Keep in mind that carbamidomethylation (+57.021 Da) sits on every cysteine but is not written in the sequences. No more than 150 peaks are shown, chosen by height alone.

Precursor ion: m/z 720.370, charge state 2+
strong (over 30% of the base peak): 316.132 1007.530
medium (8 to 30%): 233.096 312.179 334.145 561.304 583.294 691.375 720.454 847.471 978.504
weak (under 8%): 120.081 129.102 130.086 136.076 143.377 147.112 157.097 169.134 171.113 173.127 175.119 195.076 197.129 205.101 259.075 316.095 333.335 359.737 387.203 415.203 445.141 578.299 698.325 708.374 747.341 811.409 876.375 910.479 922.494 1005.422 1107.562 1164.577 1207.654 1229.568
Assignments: 175.119 y1+ | 312.179 y2+ | 583.294 y5+ | 698.325 y6+ | 811.409 y7+ | 910.479 y8+ | 1007.530 y9+ | 1207.654 y11+ | 233.096 b2+ | 334.145 b3+ | 316.132 b3-H2O+ | 415.203 b4-H2O+ | 205.101 a2+ | 129.102 internal GV-CO | 157.097 internal GV | 169.134 internal VP-CO | 197.129 internal VP
ID: TMTVPVIDGVDHR
P(correct): 0.99
PTMs: none | Monoisotopic mass: 1438.7238 Da | Intensity explained: 63% | Bond coverage: 9 of 12 | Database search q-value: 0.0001 | Protein match: Polypeptide N-acetylgalactosaminyltransferase (LOC113497274, A0A7E5VWR5) | Neutral mass: 1438.725 Da | Stretches of unproven order: T1-M2, G9-D11

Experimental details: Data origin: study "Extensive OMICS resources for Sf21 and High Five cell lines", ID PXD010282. The study covers Spodoptera frugiperda and Trichoplusia ni. Sample conditions: strain: High Five; material: cells; extract: tryptic peptides, high pH reversed-phase prefractionated; method: MaxQuant Andromeda peak list, HCD FTMS. Digestion protease: trypsin. Charge deconvolution was applied to those fragments whose charge was readable.